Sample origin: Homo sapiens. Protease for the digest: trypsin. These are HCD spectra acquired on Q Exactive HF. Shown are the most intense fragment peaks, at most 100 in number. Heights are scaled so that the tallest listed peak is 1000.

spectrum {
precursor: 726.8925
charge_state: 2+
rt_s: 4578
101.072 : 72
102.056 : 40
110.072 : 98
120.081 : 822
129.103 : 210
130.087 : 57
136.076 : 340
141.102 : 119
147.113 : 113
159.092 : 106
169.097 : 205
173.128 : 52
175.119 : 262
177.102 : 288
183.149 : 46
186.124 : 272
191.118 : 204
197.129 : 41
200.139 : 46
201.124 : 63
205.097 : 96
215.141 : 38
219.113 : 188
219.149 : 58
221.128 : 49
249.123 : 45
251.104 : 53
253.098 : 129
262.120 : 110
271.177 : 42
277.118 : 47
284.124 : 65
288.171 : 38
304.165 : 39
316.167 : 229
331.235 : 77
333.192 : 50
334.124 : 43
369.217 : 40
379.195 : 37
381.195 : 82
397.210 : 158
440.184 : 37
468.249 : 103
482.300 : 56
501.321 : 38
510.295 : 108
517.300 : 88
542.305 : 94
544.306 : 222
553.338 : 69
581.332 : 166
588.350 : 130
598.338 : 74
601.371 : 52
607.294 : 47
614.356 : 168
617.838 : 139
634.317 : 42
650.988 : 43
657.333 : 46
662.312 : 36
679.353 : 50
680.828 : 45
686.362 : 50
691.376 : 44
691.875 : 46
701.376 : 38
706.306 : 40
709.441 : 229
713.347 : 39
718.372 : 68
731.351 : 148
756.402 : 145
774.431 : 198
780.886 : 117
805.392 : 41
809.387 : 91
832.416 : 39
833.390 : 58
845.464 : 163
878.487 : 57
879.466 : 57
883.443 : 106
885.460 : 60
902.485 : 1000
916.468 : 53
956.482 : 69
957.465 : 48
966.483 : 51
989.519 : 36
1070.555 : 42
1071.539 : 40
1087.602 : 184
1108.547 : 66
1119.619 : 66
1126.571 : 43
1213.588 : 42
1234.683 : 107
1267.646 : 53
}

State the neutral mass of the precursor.
Evaluating 2 × (m/z − 1.00728) gives 1451.770 Da.

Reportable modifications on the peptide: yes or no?
Yes (carbamidomethylation on K4).

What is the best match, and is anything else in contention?
AFFK(cam)GAWSNVLR
Confidence: fairly high, 90%

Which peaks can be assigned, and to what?
120.081 -> immonium F; 159.092 -> immonium W; 175.119 -> y(1); 191.118 -> a(2); 219.113 -> b(2); 271.177 -> y(2)-NH3; 501.321 -> y(4); 544.306 -> y(9)^2; 588.350 -> y(5); 617.838 -> y(10)^2; 679.353 -> b(6); 691.376 -> y(11)^2; 691.875 -> y(11)^2 13C; 718.372 -> precursor-NH3^2; 774.431 -> y(6); 845.464 -> y(7); 885.460 -> y(8)-NH3; 902.485 -> y(8); 1087.602 -> y(9); 1234.683 -> y(10)

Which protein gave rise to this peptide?
ADP/ATP translocase 1 (SLC25A4, P12235), residues 269 to 280; number of other genes with the same peptide: 2.

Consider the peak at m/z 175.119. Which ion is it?
The signal at m/z 175.119 is annotated y(1): the last residue (R), charge 1+.

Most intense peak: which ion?
For m/z 902.485, the assignment is y(8): the last 8 residues (GAWSNVLR), charge 1+.